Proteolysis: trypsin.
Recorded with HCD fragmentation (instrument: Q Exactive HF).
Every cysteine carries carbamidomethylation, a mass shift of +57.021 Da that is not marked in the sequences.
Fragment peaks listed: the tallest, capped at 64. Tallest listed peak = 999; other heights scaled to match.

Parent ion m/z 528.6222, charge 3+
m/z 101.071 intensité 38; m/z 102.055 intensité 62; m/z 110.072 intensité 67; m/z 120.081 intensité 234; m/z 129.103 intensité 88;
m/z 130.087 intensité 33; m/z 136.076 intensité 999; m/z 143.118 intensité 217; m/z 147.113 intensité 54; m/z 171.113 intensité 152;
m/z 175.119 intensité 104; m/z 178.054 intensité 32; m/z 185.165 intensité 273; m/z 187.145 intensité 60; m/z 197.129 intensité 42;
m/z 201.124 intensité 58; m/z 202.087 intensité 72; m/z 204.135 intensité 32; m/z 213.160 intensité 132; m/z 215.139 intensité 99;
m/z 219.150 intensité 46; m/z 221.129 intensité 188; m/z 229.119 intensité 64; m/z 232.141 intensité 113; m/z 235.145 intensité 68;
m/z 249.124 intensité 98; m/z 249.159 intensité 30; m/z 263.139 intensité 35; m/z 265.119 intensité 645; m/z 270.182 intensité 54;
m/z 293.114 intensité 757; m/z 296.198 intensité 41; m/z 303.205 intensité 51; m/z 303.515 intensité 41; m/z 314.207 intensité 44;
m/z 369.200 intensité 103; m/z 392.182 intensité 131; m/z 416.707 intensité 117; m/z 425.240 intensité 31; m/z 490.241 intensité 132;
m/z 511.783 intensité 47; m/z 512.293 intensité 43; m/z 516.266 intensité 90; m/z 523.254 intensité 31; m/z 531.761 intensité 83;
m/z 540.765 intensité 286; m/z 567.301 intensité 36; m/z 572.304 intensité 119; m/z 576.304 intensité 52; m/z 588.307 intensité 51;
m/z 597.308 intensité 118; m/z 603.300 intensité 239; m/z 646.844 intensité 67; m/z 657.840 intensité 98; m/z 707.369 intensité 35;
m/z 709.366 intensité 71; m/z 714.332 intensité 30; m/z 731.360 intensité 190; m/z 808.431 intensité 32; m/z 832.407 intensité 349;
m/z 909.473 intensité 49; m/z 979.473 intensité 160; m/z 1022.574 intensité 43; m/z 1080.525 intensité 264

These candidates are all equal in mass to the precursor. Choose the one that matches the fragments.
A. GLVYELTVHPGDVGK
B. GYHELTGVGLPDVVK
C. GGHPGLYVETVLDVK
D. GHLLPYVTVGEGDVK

GLVYELTVHPGDVGK (A). The number of matched b and y ions is 14 for A, 1 for B, 1 for C and 1 for D.

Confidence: 99%
Fragment assignments: 136.076 imm. Y | 143.118 a2 | 171.113 b2 | 572.304 y6 | 657.840 y12++ | 129.103 y1-H2O | 709.366 y7 | 110.072 imm. H | 102.055 imm. E | 147.113 y1 | 270.182 b3 | 576.304 y11++ | 303.205 y3 | 909.473 y9 | 511.783 y10++ | 314.207 int LTV | 1022.574 y10 | 296.198 int LTV-H2O | 567.301 y11-H2O++ | 707.369 y13++ | 130.087 y1-NH3 | 808.431 y8 | 204.135 y2
Probable co-eluting peptide: YEVITFTQSFHGR (3+, m/z 528.93): 175.119 y1 | 232.141 y2 | 293.114 b2 | 369.200 y3 | 392.182 b3 | 516.266 y4 | 603.300 y5 | 731.360 y6 | 832.407 y7 | 979.473 y8 | 1080.525 y9